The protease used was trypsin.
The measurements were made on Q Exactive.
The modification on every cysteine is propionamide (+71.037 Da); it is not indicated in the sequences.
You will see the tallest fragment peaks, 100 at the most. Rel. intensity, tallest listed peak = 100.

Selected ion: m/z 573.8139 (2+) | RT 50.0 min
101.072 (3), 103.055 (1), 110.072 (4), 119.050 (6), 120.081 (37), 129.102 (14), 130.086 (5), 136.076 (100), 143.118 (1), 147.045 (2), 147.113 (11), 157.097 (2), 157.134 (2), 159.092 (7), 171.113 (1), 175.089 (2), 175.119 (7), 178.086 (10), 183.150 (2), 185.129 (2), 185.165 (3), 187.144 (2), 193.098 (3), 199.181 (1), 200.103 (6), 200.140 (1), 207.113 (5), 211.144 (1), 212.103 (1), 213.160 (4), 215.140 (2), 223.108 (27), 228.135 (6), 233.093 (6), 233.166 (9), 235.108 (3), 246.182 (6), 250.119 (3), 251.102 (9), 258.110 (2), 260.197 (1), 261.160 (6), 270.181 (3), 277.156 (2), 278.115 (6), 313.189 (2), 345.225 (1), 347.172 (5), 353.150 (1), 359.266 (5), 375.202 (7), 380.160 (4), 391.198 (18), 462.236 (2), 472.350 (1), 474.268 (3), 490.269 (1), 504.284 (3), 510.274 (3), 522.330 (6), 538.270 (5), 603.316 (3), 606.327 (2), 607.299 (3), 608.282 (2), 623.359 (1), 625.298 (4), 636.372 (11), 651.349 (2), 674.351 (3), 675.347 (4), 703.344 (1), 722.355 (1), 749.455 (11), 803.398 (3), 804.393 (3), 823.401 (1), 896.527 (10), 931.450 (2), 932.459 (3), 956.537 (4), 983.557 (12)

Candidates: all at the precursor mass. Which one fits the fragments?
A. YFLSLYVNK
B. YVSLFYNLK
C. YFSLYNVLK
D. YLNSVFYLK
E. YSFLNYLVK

Answer: E
Matching b and y ions: 4 for A, 3 for B, 6 for C, 5 for D and 10 for E.

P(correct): 98%
Peak assignments:
Imm-F: 120.081
y1-H2O: 129.102
y1-NH3: 130.086
Imm-Y: 136.076
y1: 147.113
internal-LV-CO: 185.165
internal-LN-CO: 200.140
internal-SF-CO: 207.113
internal-LV: 213.160
a2: 223.108
internal-LN: 228.135
b2-H2O: 233.093
internal-FL-CO: 233.166
internal-SF: 235.108
y2: 246.182
internal-NY-CO: 250.119
b2: 251.102
internal-FL: 261.160
internal-YL: 277.156
internal-NY: 278.115
y3: 359.266
internal-FLN: 375.202
b3-H2O: 380.160
internal-LNY: 391.198
internal-SFLN: 462.236
internal-NYLV: 490.269
internal-LNYL: 504.284
y4: 522.330
internal-FLNY: 538.270
b5: 625.298
y5: 636.372
y6: 749.455
y7: 896.527
y8: 983.557